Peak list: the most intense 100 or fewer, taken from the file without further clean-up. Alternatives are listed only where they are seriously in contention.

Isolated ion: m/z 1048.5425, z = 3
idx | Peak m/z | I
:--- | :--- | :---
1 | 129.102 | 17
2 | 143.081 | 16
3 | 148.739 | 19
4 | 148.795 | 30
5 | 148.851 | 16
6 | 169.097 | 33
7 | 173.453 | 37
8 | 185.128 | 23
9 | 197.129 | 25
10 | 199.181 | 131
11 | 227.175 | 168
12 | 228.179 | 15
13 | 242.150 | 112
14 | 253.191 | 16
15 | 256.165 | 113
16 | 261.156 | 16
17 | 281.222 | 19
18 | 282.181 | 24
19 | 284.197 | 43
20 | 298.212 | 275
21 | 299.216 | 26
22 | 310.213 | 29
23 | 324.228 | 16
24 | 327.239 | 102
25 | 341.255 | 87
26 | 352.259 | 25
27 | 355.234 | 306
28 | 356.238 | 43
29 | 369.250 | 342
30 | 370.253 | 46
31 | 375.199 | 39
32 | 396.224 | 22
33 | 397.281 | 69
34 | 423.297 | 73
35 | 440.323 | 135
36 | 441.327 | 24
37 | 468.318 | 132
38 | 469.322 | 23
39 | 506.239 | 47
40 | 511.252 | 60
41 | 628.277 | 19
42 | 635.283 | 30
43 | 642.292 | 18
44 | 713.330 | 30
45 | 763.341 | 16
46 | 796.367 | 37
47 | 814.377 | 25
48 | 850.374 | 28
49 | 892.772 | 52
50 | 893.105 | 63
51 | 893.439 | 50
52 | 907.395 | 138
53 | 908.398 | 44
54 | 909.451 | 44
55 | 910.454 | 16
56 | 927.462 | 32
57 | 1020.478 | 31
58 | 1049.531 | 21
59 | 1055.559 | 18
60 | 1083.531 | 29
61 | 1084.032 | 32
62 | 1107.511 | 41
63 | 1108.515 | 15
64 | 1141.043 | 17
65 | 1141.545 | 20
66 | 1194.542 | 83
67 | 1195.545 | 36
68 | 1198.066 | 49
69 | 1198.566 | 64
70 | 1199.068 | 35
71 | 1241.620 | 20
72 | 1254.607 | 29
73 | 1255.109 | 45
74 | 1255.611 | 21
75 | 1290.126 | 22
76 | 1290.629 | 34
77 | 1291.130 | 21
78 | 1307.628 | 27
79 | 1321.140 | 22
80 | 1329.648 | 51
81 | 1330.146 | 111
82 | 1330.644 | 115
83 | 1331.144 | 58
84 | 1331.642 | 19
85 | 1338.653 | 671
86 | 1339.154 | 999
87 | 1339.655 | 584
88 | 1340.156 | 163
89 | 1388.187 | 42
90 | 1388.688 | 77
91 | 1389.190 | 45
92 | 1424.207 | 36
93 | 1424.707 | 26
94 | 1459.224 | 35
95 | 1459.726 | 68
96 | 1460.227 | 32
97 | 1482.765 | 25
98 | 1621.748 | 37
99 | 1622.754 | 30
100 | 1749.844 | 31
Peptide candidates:
1) LLAAVPAINDMATIKGEQISSIGSQEMNNK | 0.99
Mods: none; Chemical formula: C133H227N37O46S2; Mass error: +1.7 ppm; Intensity explained: 86%; Order not shown by the fragments: M11-I14, G16-Q18, N29-K30
Matched peaks:
- 129.102: y1-18
- 143.081: internal-AA
- 169.097: internal-PA
- 185.128: internal-LA
- 197.129: internal-VP
- 199.181: a2
- 227.175: b2
- 228.179: b2 iso1
- 242.150: internal-QI
- 256.165: internal-LAA
- 261.156: y2
- 282.181: internal-PAI
- 298.212: b3
- 299.216: b3 iso1
- 341.255: a4
- 355.234: internal-LAAV
- 356.238: internal-LAAV iso1
- 369.250: b4
- 370.253: b4 iso1
- 375.199: y3
- 396.224: internal-PAIN
- 440.323: a5
- 441.327: a5 iso1
- 468.318: b5
- 469.322: b5 iso1
- 506.239: y4
- 511.252: internal-PAIND
- 635.283: y5
- 642.292: internal-PAINDM
- 763.341: y6
- 850.374: y7
- 907.395: y8
- 908.398: y8 iso1
- 1020.478: y9
- 1083.531: y20(2+)
- 1084.032: y20(2+) iso1
- 1107.511: y10
- 1108.515: y10 iso1
- 1141.043: y21(2+)
- 1141.545: y21(2+) iso1
- 1194.542: y11
- 1195.545: y11 iso1
- 1198.066: y22(2+)
- 1198.566: y22(2+) iso1
- 1199.068: y22(2+) iso2
- 1254.607: y23(2+)
- 1255.109: y23(2+) iso1
- 1255.611: y23(2+) iso2
- 1290.126: y24(2+)
- 1290.629: y24(2+) iso1
- 1291.130: y24(2+) iso2
- 1307.628: y12
- 1329.648: y25-18(2+)
- 1330.146: y25-17(2+)
- 1330.644: y25-17(2+) iso1
- 1331.144: y25-17(2+) iso2
- 1331.642: y25-17(2+) iso3
- 1338.653: y25(2+)
- 1339.154: y25(2+) iso1
- 1339.655: y25(2+) iso2
- 1340.156: y25(2+) iso3
- 1388.187: y26(2+)
- 1388.688: y26(2+) iso1
- 1389.190: y26(2+) iso2
- 1459.224: y28(2+)
- 1459.726: y28(2+) iso1
- 1460.227: y28(2+) iso2
- 1621.748: y15
- 1622.754: y15 iso1
- 1749.844: y16

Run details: Species in the dataset: Sulfurospirillum multivorans and Sulfurospirillum cavolei NBRC 109482. Sample details: material: cells; extract: crude extract, short SDS gel cleanup. Protein digestion was performed with trypsin. How were the spectra acquired? On Orbitrap Fusion, using HCD.